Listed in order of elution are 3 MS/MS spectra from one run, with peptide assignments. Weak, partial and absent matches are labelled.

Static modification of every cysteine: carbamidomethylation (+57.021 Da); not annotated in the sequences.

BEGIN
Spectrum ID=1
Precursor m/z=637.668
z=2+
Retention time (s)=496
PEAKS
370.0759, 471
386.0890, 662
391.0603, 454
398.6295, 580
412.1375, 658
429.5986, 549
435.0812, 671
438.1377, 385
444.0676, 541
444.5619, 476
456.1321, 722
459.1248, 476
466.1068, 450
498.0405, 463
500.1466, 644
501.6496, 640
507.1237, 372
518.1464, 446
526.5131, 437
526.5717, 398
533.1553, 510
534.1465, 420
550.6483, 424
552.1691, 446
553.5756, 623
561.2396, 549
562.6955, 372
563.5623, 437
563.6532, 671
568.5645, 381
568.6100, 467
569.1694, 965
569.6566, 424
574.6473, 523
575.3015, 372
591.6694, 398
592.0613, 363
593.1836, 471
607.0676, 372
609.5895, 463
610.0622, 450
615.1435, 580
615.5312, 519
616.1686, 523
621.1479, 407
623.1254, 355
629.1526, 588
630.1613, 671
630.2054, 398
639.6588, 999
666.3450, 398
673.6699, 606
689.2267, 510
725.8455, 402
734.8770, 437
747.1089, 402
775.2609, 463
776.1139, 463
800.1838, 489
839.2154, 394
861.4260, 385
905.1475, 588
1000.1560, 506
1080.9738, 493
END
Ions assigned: no assignments
ID: unassigned

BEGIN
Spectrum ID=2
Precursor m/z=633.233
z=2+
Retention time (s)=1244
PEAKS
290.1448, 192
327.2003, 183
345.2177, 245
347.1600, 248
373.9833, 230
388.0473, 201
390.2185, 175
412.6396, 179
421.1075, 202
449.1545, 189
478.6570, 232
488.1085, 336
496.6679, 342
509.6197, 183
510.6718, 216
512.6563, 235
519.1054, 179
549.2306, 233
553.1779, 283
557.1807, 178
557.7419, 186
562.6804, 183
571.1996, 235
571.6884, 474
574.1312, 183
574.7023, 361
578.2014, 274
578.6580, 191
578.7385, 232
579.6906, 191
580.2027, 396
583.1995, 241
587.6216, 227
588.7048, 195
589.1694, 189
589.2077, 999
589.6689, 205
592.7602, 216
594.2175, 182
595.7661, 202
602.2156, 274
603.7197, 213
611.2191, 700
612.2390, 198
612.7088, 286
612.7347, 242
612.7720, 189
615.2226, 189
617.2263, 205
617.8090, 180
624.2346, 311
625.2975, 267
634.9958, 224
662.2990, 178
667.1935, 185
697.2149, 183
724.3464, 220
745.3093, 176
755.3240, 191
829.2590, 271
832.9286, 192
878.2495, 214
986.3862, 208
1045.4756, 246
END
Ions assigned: no assignments
ID: unassigned

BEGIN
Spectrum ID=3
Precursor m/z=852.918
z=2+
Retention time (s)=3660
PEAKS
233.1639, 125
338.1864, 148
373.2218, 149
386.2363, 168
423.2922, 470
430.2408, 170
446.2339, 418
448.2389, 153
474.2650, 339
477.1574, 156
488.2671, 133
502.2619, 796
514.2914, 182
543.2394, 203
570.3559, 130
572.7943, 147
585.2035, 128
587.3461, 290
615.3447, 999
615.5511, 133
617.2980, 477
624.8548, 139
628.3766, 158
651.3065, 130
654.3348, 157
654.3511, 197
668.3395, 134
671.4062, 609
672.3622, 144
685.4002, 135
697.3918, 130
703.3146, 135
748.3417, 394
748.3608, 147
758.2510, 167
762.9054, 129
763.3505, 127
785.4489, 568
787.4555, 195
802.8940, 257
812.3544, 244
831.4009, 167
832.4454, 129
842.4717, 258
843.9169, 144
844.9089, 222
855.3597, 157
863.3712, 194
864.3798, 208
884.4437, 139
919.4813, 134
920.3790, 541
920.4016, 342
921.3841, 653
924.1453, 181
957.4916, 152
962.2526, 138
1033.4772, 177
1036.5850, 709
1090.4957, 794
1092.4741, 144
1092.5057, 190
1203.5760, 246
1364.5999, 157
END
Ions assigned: no assignments
ID: no peptide assigned

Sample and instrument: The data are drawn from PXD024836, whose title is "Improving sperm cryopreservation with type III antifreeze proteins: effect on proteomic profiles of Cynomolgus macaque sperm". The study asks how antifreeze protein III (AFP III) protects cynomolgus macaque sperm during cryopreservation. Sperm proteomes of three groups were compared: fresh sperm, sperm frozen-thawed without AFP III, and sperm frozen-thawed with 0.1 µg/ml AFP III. Sample details: organism: Macaca fascicularis; material: sperm. Enzyme used for proteolysis: trypsin. Spectrometer: timsTOF Pro.